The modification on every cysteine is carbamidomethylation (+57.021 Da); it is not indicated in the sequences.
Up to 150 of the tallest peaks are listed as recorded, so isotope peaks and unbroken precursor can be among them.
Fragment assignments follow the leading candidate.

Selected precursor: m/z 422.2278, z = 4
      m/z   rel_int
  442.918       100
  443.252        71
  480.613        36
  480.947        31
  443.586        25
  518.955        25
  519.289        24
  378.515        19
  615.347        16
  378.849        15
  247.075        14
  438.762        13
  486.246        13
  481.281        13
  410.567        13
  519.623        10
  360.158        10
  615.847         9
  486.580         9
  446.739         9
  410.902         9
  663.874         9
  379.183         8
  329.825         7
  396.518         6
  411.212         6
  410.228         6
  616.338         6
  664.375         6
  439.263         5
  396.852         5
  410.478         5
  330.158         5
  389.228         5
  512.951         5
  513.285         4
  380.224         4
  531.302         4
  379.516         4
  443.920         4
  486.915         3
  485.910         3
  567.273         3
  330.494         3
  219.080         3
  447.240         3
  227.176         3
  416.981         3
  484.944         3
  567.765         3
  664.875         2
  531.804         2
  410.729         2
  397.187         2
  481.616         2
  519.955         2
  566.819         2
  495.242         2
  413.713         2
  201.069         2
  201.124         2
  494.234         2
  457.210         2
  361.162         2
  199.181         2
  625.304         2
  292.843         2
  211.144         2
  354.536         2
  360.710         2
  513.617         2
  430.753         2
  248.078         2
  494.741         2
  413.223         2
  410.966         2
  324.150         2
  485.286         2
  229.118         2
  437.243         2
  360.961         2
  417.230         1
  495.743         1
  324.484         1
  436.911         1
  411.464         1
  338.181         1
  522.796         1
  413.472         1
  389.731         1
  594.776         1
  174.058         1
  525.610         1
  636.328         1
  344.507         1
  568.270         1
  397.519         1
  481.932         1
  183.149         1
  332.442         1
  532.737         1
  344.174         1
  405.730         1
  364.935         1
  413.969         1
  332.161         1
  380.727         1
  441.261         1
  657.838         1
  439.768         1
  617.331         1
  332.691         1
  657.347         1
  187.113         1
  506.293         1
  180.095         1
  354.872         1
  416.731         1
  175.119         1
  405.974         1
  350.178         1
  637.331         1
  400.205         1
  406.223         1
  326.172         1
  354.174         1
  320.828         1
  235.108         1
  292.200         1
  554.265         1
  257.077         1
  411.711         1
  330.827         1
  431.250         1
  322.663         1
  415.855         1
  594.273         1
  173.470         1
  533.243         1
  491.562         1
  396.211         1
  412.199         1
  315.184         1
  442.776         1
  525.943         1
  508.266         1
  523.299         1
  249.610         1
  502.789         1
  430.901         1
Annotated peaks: y1 at 175.119; y3^2+ at 187.113; y7^2+ at 438.762; y7^3+ at 292.843; y8^2+ at 502.789; y9^2+ at 531.302; y9^3+ at 354.536; y10^2+ at 566.819; y11^2+ at 615.347; y11^3+ at 410.567; y12^2+ at 663.874; y12^3+ at 442.918; y12^4+ at 332.442; y13^3+ at 480.613; y13^4+ at 360.710; y14^3+ at 518.955; b2 at 247.075; b3 at 360.158; b4 at 457.210; b5 at 554.265; b6 at 625.304; b12^2+ at 657.347; a2 at 219.080; a3 at 332.161; internal LP-CO at 183.149; internal DL-CO at 201.124; internal LP at 211.144; internal DL at 229.118; internal DLP at 326.172; b2 iso1 at 248.078; y12^4+ iso1 at 332.691; y9^3+ iso1 at 354.872; y13^4+ iso1 at 360.961; b3 iso1 at 361.162; y11^3+ iso1 at 410.902; y7^2+ iso1 at 439.263; y7^2+ iso2 at 439.768; y12^3+ iso1 at 443.252; y12^3+ iso2 at 443.586; y12^3+ iso3 at 443.920; y13^3+ iso1 at 480.947; y13^3+ iso2 at 481.281; y13^3+ iso3 at 481.616; y14^3+ iso1 at 519.289; y14^3+ iso2 at 519.623; y14^3+ iso3 at 519.955; y9^2+ iso1 at 531.804; y11^2+ iso1 at 615.847; y12^2+ iso1 at 664.375; y12^2+ iso2 at 664.875
Proposed peptide: MDLPPAGQPLRHPTR - almost certain, 99%
Modified residues: none
Formula: C73H120N24O20S
Calculated monoisotopic mass: 1684.8831 Da
Explained intensity: 66%
Bonds covered: 10 of 14
Observed mass: 1684.882 Da
Order taken from the database: P9-H12, P13-T14

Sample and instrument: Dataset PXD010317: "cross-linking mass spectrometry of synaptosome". Source organism: Mus musculus. Sample details: run type: fraction series; strain: C57BL/6; material: hippocampus; extract: synaptosome fraction; treatment: DSSO cross-linking; fraction: SCX fraction 19. The proteins were cleaved with trypsin. Mass spectrometer LTQ Orbitrap Elite, fragmentation CID.